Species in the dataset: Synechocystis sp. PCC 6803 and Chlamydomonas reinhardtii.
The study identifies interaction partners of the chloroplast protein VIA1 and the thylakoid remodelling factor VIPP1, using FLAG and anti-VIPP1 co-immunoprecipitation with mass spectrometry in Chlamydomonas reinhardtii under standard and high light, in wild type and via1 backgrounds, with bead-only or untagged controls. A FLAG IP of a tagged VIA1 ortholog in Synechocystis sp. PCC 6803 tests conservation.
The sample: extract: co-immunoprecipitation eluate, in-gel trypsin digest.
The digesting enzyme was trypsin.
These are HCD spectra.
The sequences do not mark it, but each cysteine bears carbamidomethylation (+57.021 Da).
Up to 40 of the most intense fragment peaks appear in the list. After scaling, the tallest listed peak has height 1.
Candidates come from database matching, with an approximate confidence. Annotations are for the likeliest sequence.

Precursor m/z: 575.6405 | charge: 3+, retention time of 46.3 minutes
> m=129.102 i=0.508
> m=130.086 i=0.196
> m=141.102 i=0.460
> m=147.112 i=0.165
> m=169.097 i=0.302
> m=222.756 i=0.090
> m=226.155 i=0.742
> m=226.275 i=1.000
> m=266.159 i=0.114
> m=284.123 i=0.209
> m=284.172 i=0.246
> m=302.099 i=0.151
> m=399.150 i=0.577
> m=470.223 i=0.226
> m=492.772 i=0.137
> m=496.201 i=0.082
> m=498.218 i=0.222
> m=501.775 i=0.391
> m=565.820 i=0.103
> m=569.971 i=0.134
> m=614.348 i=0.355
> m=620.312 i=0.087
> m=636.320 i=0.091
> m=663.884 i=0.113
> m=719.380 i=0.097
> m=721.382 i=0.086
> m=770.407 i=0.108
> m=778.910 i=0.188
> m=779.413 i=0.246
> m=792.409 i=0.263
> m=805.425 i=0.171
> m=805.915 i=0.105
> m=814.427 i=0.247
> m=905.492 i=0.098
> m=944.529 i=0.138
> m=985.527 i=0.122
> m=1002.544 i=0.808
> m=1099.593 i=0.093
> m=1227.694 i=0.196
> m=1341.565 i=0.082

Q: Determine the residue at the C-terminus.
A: Lysine, K.

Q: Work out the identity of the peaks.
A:
mz,ion
147.112,y1
284.172,y2
792.409,y7
905.492,y8
1002.544,y9
501.775,y9++
565.820,y10++
1227.694,y11
614.348,y11++
663.884,y12++
778.910,y14++
814.427,y15++
169.097,b2
284.123,b3
399.150,b4
498.218,b5
636.320,b12++
129.102,y1-H2O
130.086,y1-NH3
266.159,y2-H2O
985.527,y9-NH3
492.772,y9-H2O++
805.425,y15-H2O++
805.915,y15-NH3++
141.102,a2
470.223,a5
226.155,int PK
302.099,int ADD
620.312,int PLSHNA
779.413,y14++ isotope

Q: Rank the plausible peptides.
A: PADDVPKPLSHNAVHK
Match confidence: firm, 99%

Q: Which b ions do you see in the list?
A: b2, b3, b4, b5 and b12.

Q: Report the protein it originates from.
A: Uncharacterized protein (CHLRE_01g011000v5, A8HP90, Chlamydomonas reinhardtii), residues 58 to 73.

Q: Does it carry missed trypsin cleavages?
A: Zero.